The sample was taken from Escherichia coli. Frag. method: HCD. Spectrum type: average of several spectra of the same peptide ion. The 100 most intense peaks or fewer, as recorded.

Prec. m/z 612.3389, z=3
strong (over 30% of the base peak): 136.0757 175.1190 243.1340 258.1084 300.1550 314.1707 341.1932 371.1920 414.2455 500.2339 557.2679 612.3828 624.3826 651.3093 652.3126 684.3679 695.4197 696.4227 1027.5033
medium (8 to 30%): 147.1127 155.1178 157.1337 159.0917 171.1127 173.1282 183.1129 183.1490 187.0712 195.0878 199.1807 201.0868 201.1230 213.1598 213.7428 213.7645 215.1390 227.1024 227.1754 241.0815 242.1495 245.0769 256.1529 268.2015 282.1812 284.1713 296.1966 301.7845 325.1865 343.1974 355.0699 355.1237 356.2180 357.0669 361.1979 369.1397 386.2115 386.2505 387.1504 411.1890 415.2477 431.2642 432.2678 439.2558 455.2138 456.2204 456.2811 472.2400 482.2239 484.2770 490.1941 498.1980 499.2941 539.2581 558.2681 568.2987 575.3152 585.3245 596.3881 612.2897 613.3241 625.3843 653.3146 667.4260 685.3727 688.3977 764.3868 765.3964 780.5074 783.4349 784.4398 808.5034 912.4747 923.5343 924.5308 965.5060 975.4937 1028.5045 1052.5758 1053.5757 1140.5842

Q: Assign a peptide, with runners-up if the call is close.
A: RGSLPIALDEVI(+14.02)TDGHK 99%

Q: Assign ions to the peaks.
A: 147.11 -> y1; 284.17 -> y2; 341.19 -> y3; 456.22 -> y4; 557.27 -> y5; 684.37 -> y6; 783.43 -> y7; 912.47 -> y8; 1027.50 -> y9; 1140.58 -> y10; 414.25 -> b4; 256.15 -> b5++; 624.38 -> b6; 695.42 -> b7; 808.50 -> b8; 923.53 -> b9; 1052.58 -> b10; 539.26 -> y5-H2O; 386.25 -> a4; 596.39 -> a6; 667.43 -> a7; 780.51 -> a8; 282.18 -> internal-PIA; 300.16 -> internal-ALD; 356.22 -> internal-EVI(+14.02); 415.25 -> b4 isotope; 558.27 -> y5 isotope; 625.38 -> b6 isotope; 685.37 -> y6 isotope; 696.42 -> b7 isotope; 784.44 -> y7 isotope; 924.53 -> b9 isotope; 1028.50 -> y9 isotope; 1053.58 -> b10 isotope

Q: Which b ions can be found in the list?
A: b4, b5, b6, b7, b8, b9 and b10.

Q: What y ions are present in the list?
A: y1, y2, y3, y4, y5, y6, y7, y8, y9 and y10.